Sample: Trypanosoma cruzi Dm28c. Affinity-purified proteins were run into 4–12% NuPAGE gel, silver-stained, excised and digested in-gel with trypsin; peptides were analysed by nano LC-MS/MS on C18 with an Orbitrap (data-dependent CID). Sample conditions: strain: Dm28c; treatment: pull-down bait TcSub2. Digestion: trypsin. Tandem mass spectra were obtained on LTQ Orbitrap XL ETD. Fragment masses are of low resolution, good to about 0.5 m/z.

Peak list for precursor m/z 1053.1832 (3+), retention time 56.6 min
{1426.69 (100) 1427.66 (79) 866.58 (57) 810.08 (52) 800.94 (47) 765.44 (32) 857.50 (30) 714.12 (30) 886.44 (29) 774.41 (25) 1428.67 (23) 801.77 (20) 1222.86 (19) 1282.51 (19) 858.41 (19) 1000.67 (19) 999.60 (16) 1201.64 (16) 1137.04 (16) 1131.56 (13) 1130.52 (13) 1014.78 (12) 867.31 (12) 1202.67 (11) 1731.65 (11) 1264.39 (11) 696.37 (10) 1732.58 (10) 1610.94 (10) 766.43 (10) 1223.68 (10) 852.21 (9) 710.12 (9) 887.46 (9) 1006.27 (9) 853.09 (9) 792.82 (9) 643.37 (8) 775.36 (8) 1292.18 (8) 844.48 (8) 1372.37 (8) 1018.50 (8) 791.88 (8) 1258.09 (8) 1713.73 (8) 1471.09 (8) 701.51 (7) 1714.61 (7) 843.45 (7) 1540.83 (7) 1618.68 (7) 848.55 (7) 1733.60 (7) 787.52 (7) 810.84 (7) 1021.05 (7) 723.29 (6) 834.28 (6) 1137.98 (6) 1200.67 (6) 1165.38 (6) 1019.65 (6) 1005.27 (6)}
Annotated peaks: y6 643.37 | y9 886.44 | y10 999.60 | y11 1130.52 | y12 1201.64 | y14 1426.69 | y16 1610.94 | y23++ 1222.86 | b11 1282.51 | b12++ 710.12 | b13++ 774.41 | b14 1618.68 | b14++ 810.08 | b15 1731.65 | b15++ 866.58 | b18++ 1014.78 | b22++ 1200.67 | b23++ 1258.09 | b27++ 1471.09 | b11-H2O 1264.39 | b15-H2O 1713.73 | b15-H2O++ 857.50 | y14++ or b6 714.12 | b22+++ or b14-H2O++ 800.94 | y9 isotope 887.46 | y12 isotope 1202.67 | y14 isotope 1427.66 | b15-H2O isotope 1714.61 | b15 isotope 1732.58
Likeliest peptide: ENGFEHPS[Formyl]EVQHQALPQAMLGADILAQAK (80%) / anything else (20%)